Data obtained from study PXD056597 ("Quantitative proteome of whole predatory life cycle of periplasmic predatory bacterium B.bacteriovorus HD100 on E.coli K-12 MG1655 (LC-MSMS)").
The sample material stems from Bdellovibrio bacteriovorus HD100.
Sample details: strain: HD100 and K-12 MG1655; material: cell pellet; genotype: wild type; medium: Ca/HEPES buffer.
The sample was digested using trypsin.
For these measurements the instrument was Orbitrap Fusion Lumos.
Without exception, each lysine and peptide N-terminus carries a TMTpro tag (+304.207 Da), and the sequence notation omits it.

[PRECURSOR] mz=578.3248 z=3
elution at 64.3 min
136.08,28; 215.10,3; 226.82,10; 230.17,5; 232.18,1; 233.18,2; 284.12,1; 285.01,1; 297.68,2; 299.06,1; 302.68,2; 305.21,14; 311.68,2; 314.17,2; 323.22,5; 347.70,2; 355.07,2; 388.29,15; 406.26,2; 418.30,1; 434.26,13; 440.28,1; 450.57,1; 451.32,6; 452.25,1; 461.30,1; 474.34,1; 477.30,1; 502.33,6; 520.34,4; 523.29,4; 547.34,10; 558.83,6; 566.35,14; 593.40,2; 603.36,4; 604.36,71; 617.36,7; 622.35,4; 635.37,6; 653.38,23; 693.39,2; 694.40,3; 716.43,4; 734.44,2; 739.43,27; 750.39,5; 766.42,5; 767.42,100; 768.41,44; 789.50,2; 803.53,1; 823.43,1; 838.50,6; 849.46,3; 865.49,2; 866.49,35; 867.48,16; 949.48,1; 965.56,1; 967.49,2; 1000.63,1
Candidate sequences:
1) ELGYVVDSKD (confidence 99%)
Mods: only the fixed ones
Formula: C65[13C]14H127N13[15N]4O25
Precursor error: -0.8 ppm
Explained intensity: 79%
Backbone bonds with an ion: 8 of 9
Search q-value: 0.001
Organism: Bdellovibrio bacteriovorus
Order taken from the database: K9-D10
Assigned peaks: y2 566.35, y3 653.38, y4 768.41, y5 867.48, b1 434.26, b2 547.34, b3 604.36, b4 767.42, b5 866.49, b6 965.56, y3-H2O 635.37, y4-H2O 750.39, y5-H2O 849.46, a1 406.26, a4 739.43, a5 838.50, int VD 215.10, int VVD 314.17, int SK-H2O 502.33, int SK 520.34, int VDSK 734.44, immonium Y 136.08, tag ion 305.21